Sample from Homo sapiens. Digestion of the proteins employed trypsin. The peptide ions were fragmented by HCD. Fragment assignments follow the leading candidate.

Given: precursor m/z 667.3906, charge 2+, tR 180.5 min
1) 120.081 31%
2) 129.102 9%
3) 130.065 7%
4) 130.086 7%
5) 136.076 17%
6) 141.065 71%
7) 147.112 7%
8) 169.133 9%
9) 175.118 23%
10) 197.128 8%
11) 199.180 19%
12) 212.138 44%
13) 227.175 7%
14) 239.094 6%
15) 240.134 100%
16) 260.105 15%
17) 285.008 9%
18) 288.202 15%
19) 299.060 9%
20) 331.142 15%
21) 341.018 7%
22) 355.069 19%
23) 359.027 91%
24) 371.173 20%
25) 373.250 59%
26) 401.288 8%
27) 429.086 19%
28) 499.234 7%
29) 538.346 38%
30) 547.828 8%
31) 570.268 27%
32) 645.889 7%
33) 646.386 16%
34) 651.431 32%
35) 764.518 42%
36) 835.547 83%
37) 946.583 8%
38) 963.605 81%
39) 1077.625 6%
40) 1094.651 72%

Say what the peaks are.
141.065 (b1); 175.118 (y1); 199.180 (int(LL-CO)); 212.138 (a2); 227.175 (int(LL)); 240.134 (b2); 260.105 (int(MQ)); 288.202 (y2); 331.142 (int(MQA)); 371.173 (b3); 401.288 (y3); 499.234 (b4); 538.346 (y4); 547.828 (y9++); 570.268 (b5); 651.431 (y5); 764.518 (y6); 835.547 (y7); 946.583 (y8-NH3); 963.605 (y8); 1077.625 (y9-NH3); 1094.651 (y9)

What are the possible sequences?
[Carbamyl]-PVMQALLHIIR
How sure: 0.99

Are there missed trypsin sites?
No, none.